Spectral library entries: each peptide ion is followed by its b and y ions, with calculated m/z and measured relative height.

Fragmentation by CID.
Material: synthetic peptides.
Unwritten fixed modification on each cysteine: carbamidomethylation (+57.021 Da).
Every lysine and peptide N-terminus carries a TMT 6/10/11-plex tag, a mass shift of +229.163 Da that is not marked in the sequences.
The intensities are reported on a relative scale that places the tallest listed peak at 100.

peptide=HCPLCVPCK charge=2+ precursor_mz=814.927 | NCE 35
367.229:24 b1
376.276:17 y1
503.275:1 y6(2+)
527.260:29 b2
536.306:4 y2
547.278:2 b7(2+)
551.801:1 y7(2+)
624.313:2 b3
627.293:1 b8(2+)
631.816:5 y8(2+)
633.359:100 y3
732.428:19 y4
737.397:19 b4
892.458:14 y5
897.427:17 b5
996.496:41 b6
1005.542:3 y6
1102.595:73 y7
1253.579:3 b8
1262.626:29 y8

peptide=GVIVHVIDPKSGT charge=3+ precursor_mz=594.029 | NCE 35
359.718:5 y5(2+)
368.239:94 b5(2+)
386.260:4 b2
417.774:76 b6(2+)
473.774:2 y7(2+)
474.316:22 b7(2+)
499.344:16 b3
523.308:5 y8(2+)
531.829:100 b8(2+)
580.355:2 b9(2+)
598.413:35 b4
621.377:3 y4
718.430:72 y5
735.471:13 b5
833.457:38 y6
834.540:11 b6
946.541:38 y7
947.624:9 b7
1045.609:8 y8
1062.651:3 b8

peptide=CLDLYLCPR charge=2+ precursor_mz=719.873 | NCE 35
272.172:4 y2
273.147:2 y4(2+)
390.201:16 b1
411.221:1 y6(2+)
432.202:5 y3
503.285:8 b2
545.286:8 y4
618.312:99 b3
708.350:15 y5
731.396:15 b4
821.434:100 y6
894.459:24 b5
936.461:14 y7
1007.543:25 b6
1049.545:16 y8
1167.574:14 b7
1264.627:7 b8

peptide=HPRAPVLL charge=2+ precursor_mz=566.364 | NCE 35
245.186:4 y2
346.214:5 b4(2+)
367.229:45 b1
394.740:4 b5(2+)
441.307:5 y4
444.274:39 b6(2+)
500.816:94 b7(2+)
512.344:4 y5
620.383:5 b3
668.445:2 y6
691.420:4 b4
765.498:100 y7
887.541:11 b6
1000.625:4 b7